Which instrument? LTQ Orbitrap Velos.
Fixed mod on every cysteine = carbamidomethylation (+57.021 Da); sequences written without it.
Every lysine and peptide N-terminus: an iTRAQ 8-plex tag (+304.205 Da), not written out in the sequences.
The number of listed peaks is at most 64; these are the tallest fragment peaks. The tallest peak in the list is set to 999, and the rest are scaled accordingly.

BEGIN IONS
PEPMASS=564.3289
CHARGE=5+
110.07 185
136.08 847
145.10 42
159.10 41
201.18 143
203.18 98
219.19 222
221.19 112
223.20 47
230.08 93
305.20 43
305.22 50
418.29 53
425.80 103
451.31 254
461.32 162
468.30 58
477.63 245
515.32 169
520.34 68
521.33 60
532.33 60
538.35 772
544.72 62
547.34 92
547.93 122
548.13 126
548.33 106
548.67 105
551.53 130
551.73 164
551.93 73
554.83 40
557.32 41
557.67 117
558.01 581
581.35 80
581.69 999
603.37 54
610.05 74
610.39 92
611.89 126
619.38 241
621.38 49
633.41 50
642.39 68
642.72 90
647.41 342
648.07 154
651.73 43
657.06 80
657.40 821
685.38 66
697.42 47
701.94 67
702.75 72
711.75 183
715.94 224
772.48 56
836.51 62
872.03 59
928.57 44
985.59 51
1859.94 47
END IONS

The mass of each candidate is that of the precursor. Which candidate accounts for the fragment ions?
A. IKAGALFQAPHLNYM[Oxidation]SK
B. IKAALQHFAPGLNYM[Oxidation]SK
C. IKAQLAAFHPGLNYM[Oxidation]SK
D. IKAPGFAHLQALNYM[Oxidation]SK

D, sequence IKAPGFAHLQALNYM[Oxidation]SK.

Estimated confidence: confident
What each peak is: 110.07 = imm H; 136.08 = imm Y; 305.22 = cleaved tag; 418.29 = b1; 425.80 = b2^2+; 451.31 = y1; 461.32 = b3^2+; 477.63 = b8^3+; 515.32 = b9^3+; 520.34 = y2-18; 538.35 = y2; 551.53 = prec-64^5+; 551.73 = prec-64^5+ M+1; 551.93 = prec-64^5+ M+2; 558.01 = b10^3+; 581.69 = b11^3+; 603.37 = b6-17^2+; 611.89 = b6^2+; 619.38 = b12^3+; 621.38 = y3-64; 647.41 = b7^2+; 657.40 = b13^3+; 685.38 = y3; 711.75 = b14^3+; 715.94 = b8^2+; 772.48 = b9^2+; 836.51 = b10^2+; 872.03 = b11^2+; 928.57 = b12^2+; 985.59 = b13^2+